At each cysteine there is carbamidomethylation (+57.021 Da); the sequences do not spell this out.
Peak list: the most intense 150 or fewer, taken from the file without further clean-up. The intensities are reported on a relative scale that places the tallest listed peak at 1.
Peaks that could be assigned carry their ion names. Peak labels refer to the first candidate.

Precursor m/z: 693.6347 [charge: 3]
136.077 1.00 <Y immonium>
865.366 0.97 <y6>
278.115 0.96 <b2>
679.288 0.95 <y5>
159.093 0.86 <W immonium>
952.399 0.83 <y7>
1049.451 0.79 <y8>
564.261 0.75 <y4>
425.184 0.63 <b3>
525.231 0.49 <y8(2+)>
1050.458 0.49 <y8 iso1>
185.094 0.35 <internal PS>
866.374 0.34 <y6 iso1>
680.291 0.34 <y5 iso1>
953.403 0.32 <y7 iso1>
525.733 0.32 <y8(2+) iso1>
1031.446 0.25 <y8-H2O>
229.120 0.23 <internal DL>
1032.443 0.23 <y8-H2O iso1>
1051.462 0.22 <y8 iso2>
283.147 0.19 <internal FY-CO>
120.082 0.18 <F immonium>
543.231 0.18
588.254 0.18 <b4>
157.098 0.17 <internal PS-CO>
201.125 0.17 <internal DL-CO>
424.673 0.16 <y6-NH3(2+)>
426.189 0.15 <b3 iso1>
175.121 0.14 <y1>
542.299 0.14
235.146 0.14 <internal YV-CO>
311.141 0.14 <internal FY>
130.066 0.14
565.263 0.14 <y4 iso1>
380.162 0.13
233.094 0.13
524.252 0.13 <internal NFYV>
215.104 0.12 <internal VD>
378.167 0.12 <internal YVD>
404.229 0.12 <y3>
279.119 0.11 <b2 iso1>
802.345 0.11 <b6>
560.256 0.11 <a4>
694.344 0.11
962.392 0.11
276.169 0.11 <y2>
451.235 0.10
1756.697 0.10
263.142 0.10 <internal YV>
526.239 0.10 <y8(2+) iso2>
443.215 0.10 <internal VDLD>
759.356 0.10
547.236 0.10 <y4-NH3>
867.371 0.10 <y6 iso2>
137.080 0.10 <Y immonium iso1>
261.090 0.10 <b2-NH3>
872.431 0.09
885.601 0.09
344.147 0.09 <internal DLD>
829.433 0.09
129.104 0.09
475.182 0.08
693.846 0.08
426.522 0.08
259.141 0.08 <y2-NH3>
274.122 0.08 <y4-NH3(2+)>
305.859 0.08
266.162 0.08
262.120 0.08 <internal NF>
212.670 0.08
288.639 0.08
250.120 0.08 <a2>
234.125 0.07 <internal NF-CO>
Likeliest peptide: YNFYVDLDPSWDCQTR 0.99
Formula: C93H127N23O30S | Matched intensity: 88% | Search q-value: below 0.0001 | From protein: AT-rich interactive domain-containing protein 4A isoform X2 (LOC113504862, A0A7E5WQX1) | Protein positions: 1703-1718 | Organism: Trichoplusia ni | Neutral mass: 2077.882 Da | Order not shown by the fragments: Y1-N2, V5-D6, L7-D8

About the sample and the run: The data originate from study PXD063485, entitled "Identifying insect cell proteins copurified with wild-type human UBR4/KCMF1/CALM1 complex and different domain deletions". Species of origin: Trichoplusia ni. Sample conditions: strain: High Five cells; material: purified recombinant human UBR4/KCMF1/CALM1 complex with copurified insect proteins; extract: HisTrap affinity and size-exclusion purification. The protein sample was treated with trypsin for digestion. Which instrument and fragmentation? Orbitrap Exploris 480 and HCD.